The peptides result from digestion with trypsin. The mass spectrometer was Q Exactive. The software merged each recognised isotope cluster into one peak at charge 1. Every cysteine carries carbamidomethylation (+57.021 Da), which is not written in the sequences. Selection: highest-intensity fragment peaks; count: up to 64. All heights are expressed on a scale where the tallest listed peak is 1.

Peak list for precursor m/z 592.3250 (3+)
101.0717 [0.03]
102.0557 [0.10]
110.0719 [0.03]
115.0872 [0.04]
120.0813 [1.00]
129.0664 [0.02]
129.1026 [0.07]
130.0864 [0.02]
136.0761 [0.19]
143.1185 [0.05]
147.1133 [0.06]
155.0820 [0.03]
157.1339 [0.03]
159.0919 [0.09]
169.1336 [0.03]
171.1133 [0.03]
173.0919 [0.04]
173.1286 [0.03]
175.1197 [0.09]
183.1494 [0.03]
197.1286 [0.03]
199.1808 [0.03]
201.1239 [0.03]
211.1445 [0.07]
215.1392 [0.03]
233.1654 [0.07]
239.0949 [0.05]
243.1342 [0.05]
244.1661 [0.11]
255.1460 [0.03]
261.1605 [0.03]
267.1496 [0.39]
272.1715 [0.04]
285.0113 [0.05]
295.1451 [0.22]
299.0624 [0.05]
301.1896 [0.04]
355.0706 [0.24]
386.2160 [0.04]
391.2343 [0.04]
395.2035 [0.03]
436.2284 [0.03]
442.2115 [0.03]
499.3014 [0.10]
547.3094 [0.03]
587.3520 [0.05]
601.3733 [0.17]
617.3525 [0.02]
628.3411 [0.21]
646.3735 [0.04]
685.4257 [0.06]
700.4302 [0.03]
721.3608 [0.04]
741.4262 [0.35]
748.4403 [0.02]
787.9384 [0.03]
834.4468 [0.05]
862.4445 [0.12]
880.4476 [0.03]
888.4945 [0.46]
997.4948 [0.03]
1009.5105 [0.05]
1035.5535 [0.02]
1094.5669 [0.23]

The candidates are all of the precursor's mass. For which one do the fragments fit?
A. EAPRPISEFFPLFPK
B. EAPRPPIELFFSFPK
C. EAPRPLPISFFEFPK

A, i.e. EAPRPISEFFPLFPK. Compare the matched b and y ions: 8 for A, 4 for B and 5 for C.

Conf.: 0.99
Peak annotations: 102.0557: a1, 120.0813: Imm-F, 129.1026: y1-H2O, 130.0864: y1-NH3, 147.1133: y1, 173.0919: a2, 173.1286: int. IS-CO, 183.1494: int. PI-CO, 201.1239: int. IS, 211.1445: int. PI, 233.1654: int. LF-CO, 244.1661: y2, 261.1605: int. LF, 267.1496: int. FF-CO, 295.1451: int. FF, 301.1896: y5++, 391.2343: y3, 436.2284: b4-H2O, 601.3733: y5, 646.3735: b6-H2O, 721.3608: int. PISEFF, 748.4403: y6, 787.9384: y13++, 862.4445: b8-H2O, 880.4476: b8, 1009.5105: b9-H2O, 1094.5669: y9-NH3